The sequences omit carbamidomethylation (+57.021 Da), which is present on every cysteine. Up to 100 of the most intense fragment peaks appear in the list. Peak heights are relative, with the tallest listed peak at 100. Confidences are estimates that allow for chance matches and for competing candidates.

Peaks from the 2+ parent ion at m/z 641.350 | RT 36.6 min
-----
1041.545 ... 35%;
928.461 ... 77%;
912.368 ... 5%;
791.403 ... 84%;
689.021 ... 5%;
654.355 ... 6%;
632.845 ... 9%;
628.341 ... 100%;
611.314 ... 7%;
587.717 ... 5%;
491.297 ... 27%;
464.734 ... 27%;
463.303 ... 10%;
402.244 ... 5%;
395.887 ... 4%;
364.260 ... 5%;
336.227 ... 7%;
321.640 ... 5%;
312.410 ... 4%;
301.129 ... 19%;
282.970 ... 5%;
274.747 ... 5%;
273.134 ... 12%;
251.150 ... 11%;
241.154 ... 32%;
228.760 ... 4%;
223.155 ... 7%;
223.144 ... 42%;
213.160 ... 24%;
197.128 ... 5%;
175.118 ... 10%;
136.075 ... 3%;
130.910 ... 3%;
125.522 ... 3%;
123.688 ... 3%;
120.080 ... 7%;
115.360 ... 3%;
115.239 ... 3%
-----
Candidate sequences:
1) [Delta:H(2)C(2)]-ITIHYPEQVR [85%]
2) something else [15%]
Calculated monoisotopic mass: 1280.6877 Da; Cleavages seen: 6 of 9; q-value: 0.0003; Residues the ladder does not order: I1-T2, P6-E7, Q8-V9
What each peak is: 628.34 [y5] | 791.40 [y6] | 928.46 [y7] | 223.14 [b2-H2O] | 1041.55 [y8] | 241.15 [b2] | 464.73 [y7 2+] | 491.30 [b4] | 213.16 [a2] | 301.13 [internal HY] | 273.13 [internal HY-CO] | 251.15 [internal IH] | 463.30 [a4] | 175.12 [y1] | 223.16 [internal IH-CO] | 611.31 [y5-NH3] | 336.23 [b3-H2O] | 654.36 [b5] | 402.24 [y3] | 136.08 [Imm-Y]

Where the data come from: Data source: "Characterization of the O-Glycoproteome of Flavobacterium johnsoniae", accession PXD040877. Derived from Flavobacterium johnsoniae UW101. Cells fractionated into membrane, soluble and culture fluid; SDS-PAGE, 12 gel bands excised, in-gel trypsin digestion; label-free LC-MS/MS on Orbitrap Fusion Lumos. Conditions of this sample: strain: UW101; extract: SDS-PAGE gel bands, trypsin digest. Digest: trypsin. The experiment used Orbitrap Fusion Lumos as its mass spectrometer.